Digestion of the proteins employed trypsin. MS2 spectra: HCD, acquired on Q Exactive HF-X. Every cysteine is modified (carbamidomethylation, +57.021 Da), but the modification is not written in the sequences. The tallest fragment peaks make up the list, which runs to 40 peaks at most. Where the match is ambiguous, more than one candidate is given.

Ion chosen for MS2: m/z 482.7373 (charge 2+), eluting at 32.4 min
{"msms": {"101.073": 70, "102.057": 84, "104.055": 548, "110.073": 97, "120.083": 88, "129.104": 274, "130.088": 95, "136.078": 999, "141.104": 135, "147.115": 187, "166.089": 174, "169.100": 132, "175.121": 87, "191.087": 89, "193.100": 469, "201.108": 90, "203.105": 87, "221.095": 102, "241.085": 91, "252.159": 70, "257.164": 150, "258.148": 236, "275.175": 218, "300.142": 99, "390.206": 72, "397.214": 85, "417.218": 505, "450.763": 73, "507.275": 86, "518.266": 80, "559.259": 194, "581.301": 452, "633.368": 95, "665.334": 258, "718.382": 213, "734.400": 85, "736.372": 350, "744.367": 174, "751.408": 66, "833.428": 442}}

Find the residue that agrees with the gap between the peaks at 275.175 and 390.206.
Spacing 115.031 -> aspartate (D), residue mass 115.027.

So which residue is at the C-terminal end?
Lysine, symbol K.

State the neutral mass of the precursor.
Mass (neutral) 963.460 Da, computed as (m/z − 1.00728) × 2.

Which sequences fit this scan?
MPAFQDQK
P(correct): 99%

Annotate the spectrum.
m/z 147.115: y1 +K
m/z 275.175: y2 +Q
m/z 390.206: y3 +D
m/z 518.266: y4 +Q
m/z 665.334: y5 +F
m/z 736.372: y6 +A
m/z 833.428: y7 +P
m/z 417.218: y7++
m/z 300.142: b3 +MPA
m/z 129.104: y1-H2O
m/z 130.088: y1-NH3
m/z 257.164: y2-H2O
m/z 258.148: y2-NH3
m/z 201.108: a2
m/z 141.104: internal-PA-CO
m/z 169.100: internal-PA
m/z 559.259: internal-PAFQD
m/z 101.073: immonium Q
m/z 104.055: immonium M
m/z 120.083: immonium F